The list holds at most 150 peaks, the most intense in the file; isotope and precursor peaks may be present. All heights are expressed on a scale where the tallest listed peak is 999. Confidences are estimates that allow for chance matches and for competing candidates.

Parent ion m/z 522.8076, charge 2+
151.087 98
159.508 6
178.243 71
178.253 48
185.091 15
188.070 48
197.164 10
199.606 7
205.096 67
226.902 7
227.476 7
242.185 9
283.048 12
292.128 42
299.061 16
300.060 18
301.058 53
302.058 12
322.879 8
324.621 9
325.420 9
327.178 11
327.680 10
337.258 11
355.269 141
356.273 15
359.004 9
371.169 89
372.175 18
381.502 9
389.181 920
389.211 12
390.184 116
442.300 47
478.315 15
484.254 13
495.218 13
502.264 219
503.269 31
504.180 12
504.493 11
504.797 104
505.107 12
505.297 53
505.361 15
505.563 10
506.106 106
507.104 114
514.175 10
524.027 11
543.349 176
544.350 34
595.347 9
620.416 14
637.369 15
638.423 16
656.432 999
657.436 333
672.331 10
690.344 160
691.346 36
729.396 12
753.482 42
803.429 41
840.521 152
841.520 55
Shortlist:
* KIISTLPSW, 99%
Molecular formula: C50H81N11O13 | Calculated monoisotopic mass: 1043.6015 Da | Precursor mass error: -0.8 ppm | Organism: Homo sapiens | Observed mass: 1043.601 Da | Stretches of unproven order: K1-I2
Fragment ions:
185.091: internal PS
205.096: y1
242.185: b2
292.128: y2
337.258: b3-H2O
355.269: b3
356.273: b3 M+1
371.169: y3-H2O
372.175: y3-H2O M+1
389.181: y3
390.184: y3 M+1
442.300: b4
484.254: y4-H2O
502.264: y4
503.269: y4 M+1
543.349: b5
544.350: b5 M+1
638.423: b6-H2O
656.432: b6
657.436: b6 M+1
672.331: y6-H2O
690.344: y6
691.346: y6 M+1
753.482: b7
803.429: y7
840.521: b8
841.520: b8 M+1

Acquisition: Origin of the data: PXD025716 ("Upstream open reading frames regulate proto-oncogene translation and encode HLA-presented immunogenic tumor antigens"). Sample source (organism): Homo sapiens. The sample: material: CD34-enriched hematopoietic progenitor cells from mobilized blood; clinical group: benign (no hematological malignancy); extract: HLA class I peptides (W6/32 immunoaffinity); method: nano-LC-MS/MS, Orbitrap Fusion Lumos, CID, positive. No enzymatic digestion preceded the measurement of these peptides. Peptides were fragmented with CID.